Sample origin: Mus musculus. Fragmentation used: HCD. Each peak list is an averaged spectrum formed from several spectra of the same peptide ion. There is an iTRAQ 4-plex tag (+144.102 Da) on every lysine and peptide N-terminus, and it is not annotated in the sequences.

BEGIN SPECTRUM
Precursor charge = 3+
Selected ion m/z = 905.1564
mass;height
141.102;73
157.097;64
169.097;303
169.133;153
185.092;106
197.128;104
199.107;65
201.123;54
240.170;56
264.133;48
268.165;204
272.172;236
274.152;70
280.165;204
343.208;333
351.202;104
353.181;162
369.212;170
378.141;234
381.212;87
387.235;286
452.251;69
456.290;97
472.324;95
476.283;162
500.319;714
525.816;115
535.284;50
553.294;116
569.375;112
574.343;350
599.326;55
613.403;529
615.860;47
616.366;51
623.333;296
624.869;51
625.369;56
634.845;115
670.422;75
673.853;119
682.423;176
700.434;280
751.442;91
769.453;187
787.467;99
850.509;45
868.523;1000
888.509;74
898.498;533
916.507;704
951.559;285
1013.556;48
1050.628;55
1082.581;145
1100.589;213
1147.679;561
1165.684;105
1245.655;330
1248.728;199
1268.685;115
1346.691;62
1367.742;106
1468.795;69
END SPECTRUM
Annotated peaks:
m/z 141.102: int PA-CO
m/z 157.097: int PS-CO
m/z 169.097: int PA
m/z 169.133: int PV-CO
m/z 185.092: int PS
m/z 197.128: int PV
m/z 199.107: int TP
m/z 201.123: int LS
m/z 268.165: int PAV
m/z 272.172: y2
m/z 274.152: b1
m/z 343.208: y3
m/z 353.181: int PSPA
m/z 369.212: int PAVT
m/z 378.141: int PVT(+79.97)
m/z 387.235: b2
m/z 452.251: int PSPAV
m/z 456.290: y4
m/z 472.324: a3
m/z 476.283: y9-H3PO4^2
m/z 500.319: b3
m/z 525.816: y10-H3PO4^2
m/z 553.294: int PSPAVT
m/z 569.375: y5
m/z 574.343: y11-H3PO4^2
m/z 613.403: b4
m/z 623.333: y11^2
m/z 624.869: y12-H3PO4^2
m/z 625.369: y12-H3PO4^2+i
m/z 670.422: y6
m/z 673.853: y12^2
m/z 682.423: b5-H2O
m/z 700.434: b5
m/z 769.453: b6-H2O
m/z 787.467: b6
m/z 850.509: y8-H2O
m/z 868.523: y8
m/z 888.509: a7
m/z 898.498: b7-H2O
m/z 916.507: b7
m/z 951.559: y9-H3PO4
m/z 1013.556: b8
m/z 1050.628: y10-H3PO4
m/z 1082.581: b9-H2O
m/z 1100.589: b9
m/z 1147.679: y11-H3PO4
m/z 1245.655: y11
m/z 1248.728: y12-H3PO4
m/z 1268.685: b11
m/z 1346.691: y12
m/z 1367.742: b12
m/z 1468.795: b13
Candidate: ELILSSEPSPAVTPVT(+79.97)PTTLIAPR (prob. 0.98)
Molecular formula: C116[13C]3H202N28[15N]O40P; Monoisotopic mass: 2712.4472 Da; Bond coverage: 18 of 23; Protein's organism: Mus musculus